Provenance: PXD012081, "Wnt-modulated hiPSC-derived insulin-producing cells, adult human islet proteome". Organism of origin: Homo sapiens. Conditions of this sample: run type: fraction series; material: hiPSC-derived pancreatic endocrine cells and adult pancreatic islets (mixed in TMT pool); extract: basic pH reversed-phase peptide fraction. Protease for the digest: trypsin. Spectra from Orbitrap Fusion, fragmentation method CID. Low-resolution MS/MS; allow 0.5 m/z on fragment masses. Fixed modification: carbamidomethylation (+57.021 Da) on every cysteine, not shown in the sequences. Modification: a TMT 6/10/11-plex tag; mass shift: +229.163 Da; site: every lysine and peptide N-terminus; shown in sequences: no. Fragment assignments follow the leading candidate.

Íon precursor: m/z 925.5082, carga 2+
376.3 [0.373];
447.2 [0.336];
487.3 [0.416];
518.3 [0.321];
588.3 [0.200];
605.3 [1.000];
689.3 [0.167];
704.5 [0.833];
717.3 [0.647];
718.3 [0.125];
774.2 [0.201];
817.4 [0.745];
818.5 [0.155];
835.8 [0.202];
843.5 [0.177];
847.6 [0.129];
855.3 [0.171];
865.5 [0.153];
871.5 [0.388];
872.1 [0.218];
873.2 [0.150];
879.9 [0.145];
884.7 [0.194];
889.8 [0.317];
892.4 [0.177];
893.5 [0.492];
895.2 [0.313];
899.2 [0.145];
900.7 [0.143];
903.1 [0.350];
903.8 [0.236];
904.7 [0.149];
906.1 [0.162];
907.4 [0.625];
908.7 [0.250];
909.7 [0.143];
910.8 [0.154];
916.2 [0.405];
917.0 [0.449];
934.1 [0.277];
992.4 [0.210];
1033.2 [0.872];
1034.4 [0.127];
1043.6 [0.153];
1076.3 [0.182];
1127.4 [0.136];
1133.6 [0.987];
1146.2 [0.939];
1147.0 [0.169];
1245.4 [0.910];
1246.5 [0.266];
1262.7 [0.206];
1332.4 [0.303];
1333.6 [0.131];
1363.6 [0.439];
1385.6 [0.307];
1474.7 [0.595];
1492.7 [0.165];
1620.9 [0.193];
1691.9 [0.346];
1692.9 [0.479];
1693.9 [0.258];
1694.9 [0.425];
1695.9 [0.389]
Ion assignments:
376.3  y1 +K
447.2  y2 +A
518.3  y3 +A
605.3  y4 +S
704.5  y5 +V
817.4  y6 +I
1133.6  y9 +GCV
1262.7  y10 +E
1363.6  y11 +T
1492.7  y12 +E
487.3  b3 +GAE
588.3  b4 +T
717.3  b5 +E
774.2  b6 +G
934.1  b7 +C
1033.2  b8 +V
1245.4  b10 +IV
1332.4  b11 +S
1474.7  b13 +AA
1385.6  b12-H2O
689.3  a5
718.3  b5 isotope
818.5  y6 isotope
1246.5  b10 isotope
Proposed peptide: GAETEGCVIVSAAK - 0.99
Monoisotopic mass: 1849.0021 Da
Mass error: -0.1 ppm
Backbone bonds with an ion: 12 of 13
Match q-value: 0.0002
Source protein: Bridge-like lipid transfer protein family member 2 (BLTP2, Q14667)
Protein positions: 1589-1602
Protein's organism: Homo sapiens
Precursor neutral mass: 1849.002 Da
Order taken from the database: G1-A2